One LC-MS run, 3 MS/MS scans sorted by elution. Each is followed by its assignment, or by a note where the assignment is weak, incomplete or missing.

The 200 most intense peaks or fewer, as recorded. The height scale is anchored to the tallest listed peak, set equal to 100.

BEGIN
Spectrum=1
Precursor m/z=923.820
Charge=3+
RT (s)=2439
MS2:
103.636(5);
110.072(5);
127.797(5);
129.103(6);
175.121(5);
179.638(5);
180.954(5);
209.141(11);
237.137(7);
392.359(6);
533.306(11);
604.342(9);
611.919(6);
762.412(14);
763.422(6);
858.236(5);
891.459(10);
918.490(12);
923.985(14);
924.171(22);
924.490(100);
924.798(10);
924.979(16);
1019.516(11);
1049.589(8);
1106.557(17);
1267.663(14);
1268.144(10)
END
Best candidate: unknown

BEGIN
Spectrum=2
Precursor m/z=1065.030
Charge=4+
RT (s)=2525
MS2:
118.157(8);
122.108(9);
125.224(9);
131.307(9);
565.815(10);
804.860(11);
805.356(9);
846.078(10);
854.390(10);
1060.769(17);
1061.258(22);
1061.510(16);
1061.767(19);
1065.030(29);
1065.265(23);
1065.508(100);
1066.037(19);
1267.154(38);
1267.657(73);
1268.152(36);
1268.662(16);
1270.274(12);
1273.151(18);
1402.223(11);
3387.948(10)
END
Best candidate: none found

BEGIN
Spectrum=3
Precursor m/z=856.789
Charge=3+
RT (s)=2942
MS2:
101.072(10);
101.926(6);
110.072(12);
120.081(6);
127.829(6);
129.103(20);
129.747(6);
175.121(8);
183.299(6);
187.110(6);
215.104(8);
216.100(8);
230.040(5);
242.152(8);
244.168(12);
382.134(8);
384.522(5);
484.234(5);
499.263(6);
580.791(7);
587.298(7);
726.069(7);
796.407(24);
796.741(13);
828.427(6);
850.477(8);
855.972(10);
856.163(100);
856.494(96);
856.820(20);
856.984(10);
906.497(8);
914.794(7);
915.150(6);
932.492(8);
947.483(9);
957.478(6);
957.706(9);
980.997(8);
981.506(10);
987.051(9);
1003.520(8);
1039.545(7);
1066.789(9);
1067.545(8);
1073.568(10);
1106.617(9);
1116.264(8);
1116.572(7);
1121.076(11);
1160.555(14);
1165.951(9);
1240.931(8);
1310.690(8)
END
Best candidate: no confident match

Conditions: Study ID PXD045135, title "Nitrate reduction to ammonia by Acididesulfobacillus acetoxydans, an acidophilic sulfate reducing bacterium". The origin of the sample is Acididesulfobacillus acetoxydans. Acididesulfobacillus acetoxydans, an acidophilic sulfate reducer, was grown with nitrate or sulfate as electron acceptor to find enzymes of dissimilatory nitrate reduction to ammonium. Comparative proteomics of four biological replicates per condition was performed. Sample conditions: strain: DSM 29876; material: cells; medium: anoxic basal medium with glycerol and yeast extract; time: mid-exponential phase; treatment: nitrate as electron acceptor (20 mM nitrate). Digestion: trypsin. Acquisition: HCD on Orbitrap Exploris 480.